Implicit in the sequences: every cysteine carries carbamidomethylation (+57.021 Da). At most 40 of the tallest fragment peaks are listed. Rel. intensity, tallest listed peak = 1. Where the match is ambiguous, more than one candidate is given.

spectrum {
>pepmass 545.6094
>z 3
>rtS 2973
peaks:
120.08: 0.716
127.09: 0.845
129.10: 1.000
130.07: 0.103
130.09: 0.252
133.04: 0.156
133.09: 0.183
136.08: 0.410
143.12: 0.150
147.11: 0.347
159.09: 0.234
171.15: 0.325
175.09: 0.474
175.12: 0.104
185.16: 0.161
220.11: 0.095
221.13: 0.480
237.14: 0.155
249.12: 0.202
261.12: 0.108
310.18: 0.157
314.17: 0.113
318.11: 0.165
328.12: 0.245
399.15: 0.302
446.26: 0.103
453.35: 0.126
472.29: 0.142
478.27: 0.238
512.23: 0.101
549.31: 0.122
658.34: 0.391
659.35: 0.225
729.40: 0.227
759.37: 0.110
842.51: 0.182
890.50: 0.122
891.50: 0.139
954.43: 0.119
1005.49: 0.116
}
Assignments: 147.11 is y1 +K; 446.26 is y4 +DAI; 658.34 is y6 +PD; 1005.49 is y9 +EFA; 659.35 is y12^2+ +ALK; 318.11 is b3 +AMD; 759.37 is b7; 129.10 is y1-H2O; 130.09 is y1-NH3; 175.09 is a2; 328.12 is int(PDD); 512.23 is int(PDDAI); 120.08 is F immonium
Top hit: AMDALKEFAPDDAIK (0.90)
Elemental formula: C72H115N17O24S
Monoisotopic mass: 1633.8022 Da
Explained intensity: 43%
Bonds covered: 6 of 14
Source protein: RRM domain-containing protein (RRG08_046614, A0AAE1E2F1)
Species: Elysia crispata
Residues the ladder does not order: A1-D3, A4-K6, F8-A9, P10-D11, D12-I14

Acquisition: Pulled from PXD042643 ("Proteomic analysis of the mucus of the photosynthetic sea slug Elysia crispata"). The sample was sourced from Elysia crispata. The protease used was trypsin. Acquired on Q Exactive with HCD.